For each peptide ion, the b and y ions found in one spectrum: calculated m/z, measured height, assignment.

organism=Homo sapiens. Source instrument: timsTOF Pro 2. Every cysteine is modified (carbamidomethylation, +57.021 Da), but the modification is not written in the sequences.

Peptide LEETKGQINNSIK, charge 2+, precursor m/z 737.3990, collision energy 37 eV
473.224 78 b4
575.315 13 y5
601.319 100 b5
816.457 39 y7
873.479 20 y8
1102.621 36 y10

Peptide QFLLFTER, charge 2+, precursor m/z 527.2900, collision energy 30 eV
405.209 71 y3
552.278 82 y4
665.362 67 y5
750.419 100 b6
778.446 62 y6
925.514 42 y7

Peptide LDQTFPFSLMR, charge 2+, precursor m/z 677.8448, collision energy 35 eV
506.276 42 y4
605.293 43 b5
653.344 69 y5
750.397 100 y6
897.465 48 y7
998.513 42 y8
1241.598 39 y10

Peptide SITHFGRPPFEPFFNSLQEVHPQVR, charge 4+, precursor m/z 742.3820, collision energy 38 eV
318.682 73 y5++
368.217 69 y6++
402.246 43 y3
439.230 33 b4
496.767 54 y8++
497.267 50 b9++
499.299 100 y4
586.298 35 b5
596.825 47 y10++
635.322 34 b11++
636.358 86 y5
643.320 40 b6
683.849 38 b12++
727.381 58 y12++
735.426 27 y6
757.383 40 b13++
799.421 37 b7
800.915 57 y13++
830.917 41 b14++
849.442 92 y14++
864.469 71 y7
887.939 48 b15++
931.455 39 b16++
987.997 51 b17++
992.527 43 y8
993.526 47 b9
1052.026 41 b18++
1105.611 40 y9
1116.547 31 b19++
1192.643 18 y10
1269.637 39 b11
1306.686 35 y11
1513.759 27 b13

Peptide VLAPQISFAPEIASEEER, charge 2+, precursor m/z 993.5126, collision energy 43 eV
284.197 76 b3
509.308 56 b5
622.392 60 b6
649.279 53 y5
709.424 56 b7
720.316 46 y6
856.493 24 b8
927.530 100 b9
1059.495 59 y9
1130.532 31 y10
1266.709 25 b12
1277.601 24 y11
1364.633 61 y12
1477.717 36 y13

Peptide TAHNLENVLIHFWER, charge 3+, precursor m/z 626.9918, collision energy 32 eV
387.688 91 y5++
424.194 76 b4
490.241 63 y3
500.772 100 y7++
537.278 43 b5
637.309 45 y4
666.321 41 b6
774.368 48 y5
780.363 54 b7
785.412 57 y12++
879.432 93 b8
887.452 51 y6

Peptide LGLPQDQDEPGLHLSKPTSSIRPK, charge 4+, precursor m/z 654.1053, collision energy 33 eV
400.267 6 y3
443.261 92 y8++
550.825 78 y10++
607.367 82 y11++
675.896 69 y12++
687.415 61 y6
788.462 77 y7
873.997 63 y16++
885.515 100 y8
996.463 78 b9
1013.610 74 y9
1053.053 69 y19++
1100.642 39 y10
1213.726 48 y11